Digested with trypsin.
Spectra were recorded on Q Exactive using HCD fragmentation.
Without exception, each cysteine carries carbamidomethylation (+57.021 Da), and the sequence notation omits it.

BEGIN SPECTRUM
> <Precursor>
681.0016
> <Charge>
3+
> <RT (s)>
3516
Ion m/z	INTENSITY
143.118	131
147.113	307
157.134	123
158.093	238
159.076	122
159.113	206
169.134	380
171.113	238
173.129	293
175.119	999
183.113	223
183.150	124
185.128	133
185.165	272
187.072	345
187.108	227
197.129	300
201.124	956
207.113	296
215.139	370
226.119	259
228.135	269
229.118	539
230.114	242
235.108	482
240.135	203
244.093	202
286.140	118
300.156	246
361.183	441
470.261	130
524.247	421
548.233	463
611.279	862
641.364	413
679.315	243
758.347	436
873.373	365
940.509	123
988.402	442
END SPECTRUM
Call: (carb)-KLEQVLADLDDFSYGER
Reliability: strong
Modified residues: carbamylation on the N-terminus
Precursor mass error: +1.5 ppm
Cleavages seen: 9 of 16
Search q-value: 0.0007
Peaks accounted for: {"158.093": "y(1)-NH3", "175.119": "y(1)", "300.156": "int(LAD)", "361.183": "y(3)", "470.261": "int(LEQV)", "524.247": "y(4)", "611.279": "y(5)", "641.364": "b(5)", "758.347": "y(6)", "873.373": "y(7)", "940.509": "b(8)", "988.402": "y(8)"}